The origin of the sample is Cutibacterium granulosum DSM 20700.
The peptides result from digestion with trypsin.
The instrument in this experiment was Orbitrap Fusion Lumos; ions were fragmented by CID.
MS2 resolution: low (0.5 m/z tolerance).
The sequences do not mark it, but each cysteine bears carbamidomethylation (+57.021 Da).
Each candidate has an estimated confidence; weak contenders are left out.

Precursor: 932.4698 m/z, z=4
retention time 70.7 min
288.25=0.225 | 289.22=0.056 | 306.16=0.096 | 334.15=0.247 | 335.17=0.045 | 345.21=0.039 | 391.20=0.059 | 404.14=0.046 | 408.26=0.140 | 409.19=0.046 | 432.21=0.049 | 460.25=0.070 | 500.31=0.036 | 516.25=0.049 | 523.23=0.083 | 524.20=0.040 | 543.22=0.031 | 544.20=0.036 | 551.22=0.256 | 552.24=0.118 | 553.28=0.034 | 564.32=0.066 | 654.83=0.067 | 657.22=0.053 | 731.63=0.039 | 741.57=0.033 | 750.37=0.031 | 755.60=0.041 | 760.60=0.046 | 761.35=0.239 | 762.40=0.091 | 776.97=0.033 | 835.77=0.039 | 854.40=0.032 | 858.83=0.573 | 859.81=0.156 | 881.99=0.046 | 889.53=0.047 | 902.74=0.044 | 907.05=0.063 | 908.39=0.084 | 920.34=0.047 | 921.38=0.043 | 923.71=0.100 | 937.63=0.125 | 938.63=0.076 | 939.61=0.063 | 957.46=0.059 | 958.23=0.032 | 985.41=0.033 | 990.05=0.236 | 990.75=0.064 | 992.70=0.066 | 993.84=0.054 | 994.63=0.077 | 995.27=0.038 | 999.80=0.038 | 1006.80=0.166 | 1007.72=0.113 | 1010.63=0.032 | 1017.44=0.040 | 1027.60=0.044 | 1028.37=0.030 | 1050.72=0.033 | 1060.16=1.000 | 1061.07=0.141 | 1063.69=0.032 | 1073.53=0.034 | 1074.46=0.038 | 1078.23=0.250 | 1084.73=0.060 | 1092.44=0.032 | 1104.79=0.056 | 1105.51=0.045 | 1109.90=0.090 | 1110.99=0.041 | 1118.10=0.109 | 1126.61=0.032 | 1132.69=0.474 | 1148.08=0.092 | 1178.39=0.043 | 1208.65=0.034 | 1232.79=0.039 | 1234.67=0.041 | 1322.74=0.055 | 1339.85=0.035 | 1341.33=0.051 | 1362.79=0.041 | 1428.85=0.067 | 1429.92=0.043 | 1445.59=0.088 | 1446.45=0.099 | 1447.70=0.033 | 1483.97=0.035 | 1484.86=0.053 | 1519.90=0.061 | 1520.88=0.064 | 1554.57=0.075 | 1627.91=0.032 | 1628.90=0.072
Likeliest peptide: FWGCPIPIIHCQACGDVPVPDEQLPVKLPDLR - confident, 99%
Modifications: only the fixed ones | Monoisotopic mass: 3725.8521 Da | Cleavages seen: 14 of 31 | Source protein: Leucine--tRNA ligase (leuS, A0A9X5LUF7) | Residues: 437-468 | Protein's organism: Cutibacterium granulosum | Stretches of unproven order: F1-W2, P5-I6, P7-I9, H10-Q12, A13-D16, P18-V19, P20-Q23, P25-V26, K27-L28, P29-D30, L31-R32
Assigned peaks:
288.25	y(2)
306.16	a(2)
334.15	b(2)
391.20	b(3)
500.31	y(4)
523.23	a(4)
551.22	b(4)
552.24	b(4) isotope
741.57	y(6)
761.35	b(6)
762.40	b(6) isotope
858.83	y(15)++
908.39	y(16)++
937.63	y(8)
938.63	y(8) isotope
1006.80	b(17)++
1050.72	y(9)
1084.73	b(9)
1109.90	y(20)++
1483.97	y(26)++
1519.90	y(13)
1520.88	y(13) isotope